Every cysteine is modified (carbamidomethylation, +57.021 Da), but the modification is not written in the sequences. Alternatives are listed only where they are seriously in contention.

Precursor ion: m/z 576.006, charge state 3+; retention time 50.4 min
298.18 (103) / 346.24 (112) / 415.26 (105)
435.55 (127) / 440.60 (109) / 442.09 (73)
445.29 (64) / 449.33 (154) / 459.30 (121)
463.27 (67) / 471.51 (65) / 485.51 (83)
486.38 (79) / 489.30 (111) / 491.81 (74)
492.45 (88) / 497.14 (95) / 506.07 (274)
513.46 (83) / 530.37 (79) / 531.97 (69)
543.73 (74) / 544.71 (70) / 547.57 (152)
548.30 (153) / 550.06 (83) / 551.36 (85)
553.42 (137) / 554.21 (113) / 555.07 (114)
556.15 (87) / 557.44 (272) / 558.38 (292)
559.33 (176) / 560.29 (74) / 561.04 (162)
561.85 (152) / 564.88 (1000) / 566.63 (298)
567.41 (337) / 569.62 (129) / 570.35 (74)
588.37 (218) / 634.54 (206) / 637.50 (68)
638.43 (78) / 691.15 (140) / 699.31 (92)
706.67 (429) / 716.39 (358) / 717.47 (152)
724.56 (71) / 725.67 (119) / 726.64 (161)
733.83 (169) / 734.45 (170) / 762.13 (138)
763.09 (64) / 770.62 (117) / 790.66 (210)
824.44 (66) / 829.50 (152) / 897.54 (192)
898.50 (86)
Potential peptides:
1. WQLRSLLLQELAQK [firm, 99%]
Modifications: none; Theoretical neutral mass: 1724.9937 Da; Cleavages seen: 9 of 13; Precursor neutral mass: 1724.996 Da
Peak annotations: 346.24 -> y3; 415.26 -> y7++; 449.33 -> b7++; 459.30 -> y4; 506.07 -> b8++; 567.41 -> b4-NH3; 588.37 -> y5; 634.54 -> b10++; 691.15 -> b11++; 706.67 -> y12++; 716.39 -> y6; 717.47 -> y6 M+1; 726.64 -> b12++; 770.62 -> y13++; 790.66 -> b13++; 829.50 -> y7; 897.54 -> b7; 898.50 -> b7 M+1

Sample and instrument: Experimental condition: run type: standard; material: synthetic tryptic peptide pool. The measurements used Orbitrap Fusion ETD as the mass spectrometer and CID for fragmentation. Fragment m/z values are accurate only to about 0.5. These are synthetic peptides, not a digest.